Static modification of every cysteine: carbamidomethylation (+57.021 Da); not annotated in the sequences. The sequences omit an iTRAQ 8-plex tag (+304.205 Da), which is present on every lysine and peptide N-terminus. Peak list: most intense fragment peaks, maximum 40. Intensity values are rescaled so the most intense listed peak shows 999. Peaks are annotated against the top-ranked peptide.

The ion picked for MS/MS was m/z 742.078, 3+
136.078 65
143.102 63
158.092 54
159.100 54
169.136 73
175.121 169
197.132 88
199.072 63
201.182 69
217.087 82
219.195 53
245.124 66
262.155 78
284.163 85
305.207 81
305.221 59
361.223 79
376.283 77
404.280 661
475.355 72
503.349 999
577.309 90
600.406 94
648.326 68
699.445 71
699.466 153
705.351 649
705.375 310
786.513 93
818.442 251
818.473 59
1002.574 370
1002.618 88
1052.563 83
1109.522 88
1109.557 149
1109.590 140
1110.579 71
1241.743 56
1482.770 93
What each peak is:
175.121	y1
262.155	y2
361.223	y3
648.326	y6
705.351	y7
818.442	y8
1109.557	y11
404.280	b1
503.349	b2
600.406	b3
699.466	b4
786.513	b5
1002.574	b7
158.092	y1-NH3
245.124	y2-NH3
376.283	a1
475.355	a2
Best match: VVPVSSELGSFLGASEVSR
P(correct): 0.99
Modifications: only the fixed ones | Chemical formula: C91[13C]7H162N25[15N]O32 | Calculated mass: 2223.2054 Da | Matched intensity: 67% | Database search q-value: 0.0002

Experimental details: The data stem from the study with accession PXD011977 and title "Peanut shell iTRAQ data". Sample: Arachis hypogaea. Experimental condition: run type: fraction series; material: shell; extract: high-pH reversed-phase peptide fraction; itraq channels: mixed treatment conditions. The protease used was trypsin. Recorded on TripleTOF 5600.